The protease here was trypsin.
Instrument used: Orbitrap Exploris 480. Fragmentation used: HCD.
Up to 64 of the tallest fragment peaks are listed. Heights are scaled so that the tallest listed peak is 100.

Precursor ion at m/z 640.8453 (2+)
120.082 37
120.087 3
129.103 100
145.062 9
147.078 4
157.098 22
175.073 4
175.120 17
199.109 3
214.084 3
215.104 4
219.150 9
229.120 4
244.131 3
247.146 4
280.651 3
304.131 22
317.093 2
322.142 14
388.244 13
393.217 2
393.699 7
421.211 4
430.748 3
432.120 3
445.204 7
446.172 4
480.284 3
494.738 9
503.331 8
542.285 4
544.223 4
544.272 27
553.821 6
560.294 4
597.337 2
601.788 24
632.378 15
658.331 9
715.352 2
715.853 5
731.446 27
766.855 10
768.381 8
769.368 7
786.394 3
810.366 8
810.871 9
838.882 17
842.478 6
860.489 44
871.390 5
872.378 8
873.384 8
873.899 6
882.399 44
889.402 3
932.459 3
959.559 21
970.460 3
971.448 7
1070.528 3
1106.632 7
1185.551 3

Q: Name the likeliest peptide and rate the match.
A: SSFVEVESIKR (confident)

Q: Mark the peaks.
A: [(860.49, "y7"), (120.08, "imm(F)"), (731.45, "y6"), (304.13, "b3-H2O"), (959.56, "y8"), (175.12, "y1"), (632.38, "y5"), (322.14, "b3"), (503.33, "y4"), (1106.63, "y9"), (842.48, "y7-H2O"), (553.82, "y9^2"), (147.08, "a2"), (175.07, "b2"), (421.21, "b4"), (480.28, "y8^2"), (430.75, "y7^2"), (597.34, "y10^2"), (393.22, "a4")]

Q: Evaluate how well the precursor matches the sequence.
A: A theoretical m/z of 640.8459 puts the error at -0.9 ppm.

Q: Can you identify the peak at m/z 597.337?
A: The signal at m/z 597.337 corresponds to y10^2, namely the last 10 residues (SFVEVESIKR), charge 2+.

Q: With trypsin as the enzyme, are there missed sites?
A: Cleavage was missed after K10, for a total of 1.